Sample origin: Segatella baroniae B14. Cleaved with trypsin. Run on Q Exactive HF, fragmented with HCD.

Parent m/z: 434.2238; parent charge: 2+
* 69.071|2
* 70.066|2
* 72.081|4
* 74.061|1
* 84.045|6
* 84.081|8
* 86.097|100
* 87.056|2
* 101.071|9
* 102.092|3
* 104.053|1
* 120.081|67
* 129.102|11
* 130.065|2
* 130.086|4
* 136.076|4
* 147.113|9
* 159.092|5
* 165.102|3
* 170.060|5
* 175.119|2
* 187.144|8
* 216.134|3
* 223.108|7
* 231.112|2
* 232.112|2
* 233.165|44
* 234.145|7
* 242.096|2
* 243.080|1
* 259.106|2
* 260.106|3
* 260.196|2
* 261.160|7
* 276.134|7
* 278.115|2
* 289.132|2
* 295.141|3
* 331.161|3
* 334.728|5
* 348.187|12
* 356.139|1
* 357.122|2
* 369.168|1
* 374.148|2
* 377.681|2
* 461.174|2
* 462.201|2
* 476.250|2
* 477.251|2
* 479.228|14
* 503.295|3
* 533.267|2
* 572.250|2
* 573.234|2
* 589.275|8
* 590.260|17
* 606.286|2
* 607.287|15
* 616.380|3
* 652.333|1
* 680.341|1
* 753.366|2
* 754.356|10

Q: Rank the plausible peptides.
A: {"LFQMNSK": "near certain"}

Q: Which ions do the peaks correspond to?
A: 147.11 y1, 234.15 y2, 348.19 y3, 479.23 y4, 607.29 y5, 754.36 y6, 377.68 y6^2+, 261.16 b2, 129.10 y1-H2O, 130.09 y1-NH3, 216.13 y2-H2O, 331.16 y3-NH3, 462.20 y4-NH3, 231.11 y4-H2O^2+, 589.28 y5-H2O, 590.26 y5-NH3, 295.14 y5-H2O^2+, 369.17 y6-NH3^2+, 233.17 a2, 232.11 int(QM-CO), 260.11 int(QM), 276.13 int(FQ), 374.15 int(QMN), 84.05 imm Q-NH3, 84.08 imm K-NH3, 86.10 imm L/I, 87.06 imm N, 101.07 imm Q, 104.05 imm M, 120.08 imm F

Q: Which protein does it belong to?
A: Elongation factor G (fusA, D8E063), residues 358 to 364.